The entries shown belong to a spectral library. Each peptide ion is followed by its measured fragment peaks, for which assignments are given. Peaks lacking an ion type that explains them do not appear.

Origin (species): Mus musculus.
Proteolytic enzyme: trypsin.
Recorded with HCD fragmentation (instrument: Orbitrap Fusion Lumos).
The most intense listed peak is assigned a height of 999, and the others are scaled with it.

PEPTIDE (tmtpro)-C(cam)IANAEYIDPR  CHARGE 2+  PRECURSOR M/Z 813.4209
(136.08 26) imm. Y
(158.09 27) y1-NH3
(175.12 137) y1
(254.16 29) y2-H2O
(255.15 63) y2-NH3
(272.17 999) y2
(305.21 49) cleaved tag
(465.25 50) b1
(578.33 62) b2
(649.36 32) b3
(763.41 48) b4
(834.45 35) b5
(963.49 33) b6
(1126.55 45) b7
(1354.66 74) b9
Confidence: high, 99%

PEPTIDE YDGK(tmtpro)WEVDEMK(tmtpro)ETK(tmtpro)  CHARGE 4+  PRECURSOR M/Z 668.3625
(136.08 626) imm. Y
(159.09 931) imm. W
(251.10 122) a2
(279.10 246) b2
(305.21 413) cleaved tag
(316.13 170) internal-WE
(336.12 135) b3
(451.32 418) y1
(490.33 424) internal-GK(tmtpro)
(542.28 175) b6^2+
(552.37 391) y2
(557.36 327) y4^2+
(605.36 486) internal-DGK(tmtpro)
(622.88 382) y5^2+
(678.40 131) y6-H2O^2+
(681.41 384) y3
(687.40 360) y6^2+
(740.43 131) a4
(744.92 949) y7^2+
(768.42 536) b4
(794.45 999) y8^2+
(849.97 178) y9-H2O^2+
(858.97 394) y9^2+
(952.01 218) y10^2+
Confidence: high, 99%